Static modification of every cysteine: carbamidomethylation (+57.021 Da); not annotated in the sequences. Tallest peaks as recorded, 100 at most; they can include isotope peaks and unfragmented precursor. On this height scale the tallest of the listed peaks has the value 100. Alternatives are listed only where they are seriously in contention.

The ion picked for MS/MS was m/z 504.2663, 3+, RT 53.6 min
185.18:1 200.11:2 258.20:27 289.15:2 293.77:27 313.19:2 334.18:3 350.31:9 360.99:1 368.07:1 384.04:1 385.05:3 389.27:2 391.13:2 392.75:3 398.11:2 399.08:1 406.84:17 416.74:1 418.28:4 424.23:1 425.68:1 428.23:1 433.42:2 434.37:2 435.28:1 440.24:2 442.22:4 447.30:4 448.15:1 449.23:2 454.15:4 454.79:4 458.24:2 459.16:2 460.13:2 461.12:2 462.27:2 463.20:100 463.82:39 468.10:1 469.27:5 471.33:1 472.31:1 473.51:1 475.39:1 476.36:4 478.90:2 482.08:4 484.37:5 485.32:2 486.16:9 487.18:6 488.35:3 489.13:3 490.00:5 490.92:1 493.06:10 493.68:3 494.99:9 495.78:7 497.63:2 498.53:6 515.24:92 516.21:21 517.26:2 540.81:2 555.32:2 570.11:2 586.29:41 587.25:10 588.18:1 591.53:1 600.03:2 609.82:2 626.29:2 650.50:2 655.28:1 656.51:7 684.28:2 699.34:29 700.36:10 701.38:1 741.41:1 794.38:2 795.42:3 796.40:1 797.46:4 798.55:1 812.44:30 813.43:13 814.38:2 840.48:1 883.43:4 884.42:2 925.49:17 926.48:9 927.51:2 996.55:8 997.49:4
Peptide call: AQIEQELIAPENR
Posterior probability: 99%
Formula: C64H107N19O23; Precursor error: -1.1 ppm; Explained intensity: 64%; Cleavages seen: 7 of 12; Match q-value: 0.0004; Measured neutral mass: 1509.777 Da
Annotation:
ion	m/z
y2	289.15
y3	418.28
y4	515.24
y4^2	258.20
y5	586.29
y5^2	293.77
y10^2	600.03
y11^2	656.51
b4	442.22
b8	925.49
b8^2	463.20
b9	996.55
y6^2 or b6^2	350.31
y7^2 or b7^2	406.84
y6 or b6	699.34
y7 or b7	812.44
y4 M+1	516.21
y5 M+1	587.25
b8 M+1	926.48
b9 M+1	997.49

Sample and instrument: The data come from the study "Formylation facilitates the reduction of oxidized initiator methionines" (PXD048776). Sample organism: Escherichia coli. Experimental condition: method: C18 nanoLC, Orbitrap Fusion Lumos, positive mode, DDA CID. Protease: trypsin. Dissociation method: CID. Fragment m/z values are accurate only to about 0.5.